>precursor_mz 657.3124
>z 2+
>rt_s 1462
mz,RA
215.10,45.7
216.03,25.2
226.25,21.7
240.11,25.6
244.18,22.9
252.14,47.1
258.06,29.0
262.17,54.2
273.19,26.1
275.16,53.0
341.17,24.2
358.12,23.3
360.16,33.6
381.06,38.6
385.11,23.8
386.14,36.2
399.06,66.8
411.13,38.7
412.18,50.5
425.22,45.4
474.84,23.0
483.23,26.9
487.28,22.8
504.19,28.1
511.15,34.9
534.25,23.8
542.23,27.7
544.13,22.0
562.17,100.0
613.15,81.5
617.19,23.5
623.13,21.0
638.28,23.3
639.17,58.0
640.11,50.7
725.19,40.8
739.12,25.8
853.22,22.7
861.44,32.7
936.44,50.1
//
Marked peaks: y3 (360.16); y5 (638.28); y6 (739.12); b2 (215.10); b4-NH3 (411.13)
Proposed peptide: LTVNM(ox)TYDNAR
Confidence: 90%
Theoretical neutral mass: 1312.6082 Da
Share of listed intensity explained: 11%
Organism: Bacillus subtilis
Measured neutral mass: 1312.610 Da

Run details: Species sampled: Bacillus subtilis subsp. subtilis NCIB 3610 = ATCC 6051 = DSM 10. Conditions of this sample: strain: NCIB 3610; material: pellicle biofilm cells; time: 28 h. The digest was prepared with trypsin. The spectra were recorded with HCD fragmentation. Fragment tolerance: 0.5 m/z.